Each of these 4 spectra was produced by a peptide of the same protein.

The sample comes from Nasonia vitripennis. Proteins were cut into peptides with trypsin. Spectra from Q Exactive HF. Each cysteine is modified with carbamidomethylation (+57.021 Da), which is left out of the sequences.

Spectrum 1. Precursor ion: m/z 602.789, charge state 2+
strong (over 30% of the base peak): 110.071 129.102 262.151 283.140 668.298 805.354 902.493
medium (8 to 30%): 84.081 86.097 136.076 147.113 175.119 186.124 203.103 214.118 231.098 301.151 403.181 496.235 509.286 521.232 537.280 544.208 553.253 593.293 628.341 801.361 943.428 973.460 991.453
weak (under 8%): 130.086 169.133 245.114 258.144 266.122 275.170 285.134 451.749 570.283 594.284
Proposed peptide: VNSVHFSGDSR (prob. 99%)
Labelled peaks: 110.07 = H immonium, 175.12 = y1, 186.12 = a2, 214.12 = b2, 262.15 = y2, 283.14 = b3-H2O, 285.13 = internal HF, 301.15 = b3, 403.18 = y7^2+, 496.24 = y9^2+, 509.29 = a5, 521.23 = y5, 537.28 = b5, 553.25 = y10^2+, 594.28 = precursor-NH3^2+, 668.30 = y6, 805.35 = y7, 943.43 = b9, 973.46 = y9-H2O, 991.45 = y9

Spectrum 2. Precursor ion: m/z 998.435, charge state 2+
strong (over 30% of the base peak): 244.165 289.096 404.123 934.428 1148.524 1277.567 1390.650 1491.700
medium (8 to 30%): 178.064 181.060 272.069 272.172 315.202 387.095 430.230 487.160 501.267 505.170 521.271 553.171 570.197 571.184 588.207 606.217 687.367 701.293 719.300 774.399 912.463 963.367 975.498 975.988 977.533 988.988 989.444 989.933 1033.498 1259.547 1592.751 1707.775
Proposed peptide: CQDTTIEDVCSSVADAPK (prob. 99%)
Labelled peaks: 244.17 = y2, 272.07 = b2-NH3, 289.10 = b2, 315.20 = y3, 387.10 = b3-NH3, 404.12 = b3, 430.23 = y4, 487.16 = b4-H2O, 501.27 = y5, 505.17 = b4, 588.21 = b5-H2O, 606.22 = b5, 687.37 = y7, 701.29 = b6-H2O, 719.30 = b6, 774.40 = y8, 934.43 = y9, 963.37 = b8, 1033.50 = y10, 1148.52 = y11, 1259.55 = y12-H2O, 1277.57 = y12, 1390.65 = y13, 1491.70 = y14, 1592.75 = y15, 1707.78 = y16

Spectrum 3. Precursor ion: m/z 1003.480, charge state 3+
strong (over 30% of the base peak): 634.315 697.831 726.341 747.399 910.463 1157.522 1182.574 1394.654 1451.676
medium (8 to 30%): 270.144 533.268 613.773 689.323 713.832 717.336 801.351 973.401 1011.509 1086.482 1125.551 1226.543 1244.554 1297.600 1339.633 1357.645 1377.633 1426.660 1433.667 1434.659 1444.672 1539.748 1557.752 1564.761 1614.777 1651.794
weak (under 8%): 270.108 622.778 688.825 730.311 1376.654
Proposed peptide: TTDFAGHAGDIASLSLGPDGNTYITGSVDR (prob. 99%)
Labelled peaks: 270.11 = internal GPD, 533.27 = y5, 613.77 = b13-H2O^2+, 622.78 = b13^2+, 634.32 = y6, 688.83 = y13-H2O^2+, 689.32 = y13-NH3^2+, 697.83 = y13^2+, 713.83 = b15-H2O^2+, 717.34 = y14-H2O^2+, 726.34 = y14^2+, 730.31 = b7, 747.40 = y7, 801.35 = b8, 910.46 = y8, 973.40 = b10, 1011.51 = y9, 1086.48 = b11, 1125.55 = y10, 1157.52 = b12, 1182.57 = y11, 1226.54 = b13-H2O, 1244.55 = b13, 1297.60 = y12, 1339.63 = b14-H2O, 1357.65 = b14, 1376.65 = y13-H2O, 1377.63 = y13-NH3, 1394.65 = y13, 1426.66 = b15-H2O, 1433.67 = y14-H2O, 1434.66 = y14-NH3, 1444.67 = b15, 1451.68 = y14, 1539.75 = b16-H2O, 1557.75 = b16, 1564.76 = y15, 1614.78 = b17, 1651.79 = y16

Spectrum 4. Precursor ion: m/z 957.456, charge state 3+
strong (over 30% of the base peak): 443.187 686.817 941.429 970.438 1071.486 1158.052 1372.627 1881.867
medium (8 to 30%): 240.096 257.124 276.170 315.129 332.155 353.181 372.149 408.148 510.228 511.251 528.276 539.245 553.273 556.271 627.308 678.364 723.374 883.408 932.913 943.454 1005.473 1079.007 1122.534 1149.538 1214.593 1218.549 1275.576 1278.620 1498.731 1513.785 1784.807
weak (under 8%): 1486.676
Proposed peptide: ADQQIASFKPPNSNPGFTSCGLSFSGR (prob. 99%)
Labelled peaks: 257.12 = internal QQ, 276.17 = internal FK, 315.13 = b3, 353.18 = y7-H2O^2+, 372.15 = internal DQQ, 443.19 = b4, 510.23 = internal PPNSN, 528.28 = a5, 539.25 = b5-NH3, 553.27 = y5, 556.27 = b5, 627.31 = b6, 686.82 = y13^2+, 723.37 = y7, 883.41 = y8, 932.91 = y18-NH3^2+, 941.43 = y18^2+, 970.44 = y9, 1005.47 = y19^2+, 1071.49 = y10, 1079.01 = y20^2+, 1122.53 = y21^2+, 1149.54 = y22-NH3^2+, 1158.05 = y22^2+, 1214.59 = y23^2+, 1218.55 = y11, 1275.58 = y12, 1278.62 = y24^2+, 1372.63 = y13, 1486.68 = y14, 1498.73 = b14, 1784.81 = y17, 1881.87 = y18

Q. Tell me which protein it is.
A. Guanine nucleotide-binding protein subunit beta-2 (100117548, A0A7M7G6Y5).

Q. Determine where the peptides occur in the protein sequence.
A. CQDTTIEDVCSSVADAPK (29-46), VNSVHFSGDSR (62-72), TTDFAGHAGDIASLSLGPDGNTYITGSVDR (183-212), ADQQIASFKPPNSNPGFTSCGLSFSGR (263-289).

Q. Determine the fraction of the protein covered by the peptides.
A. That is 86 of 346 residues, so 25%.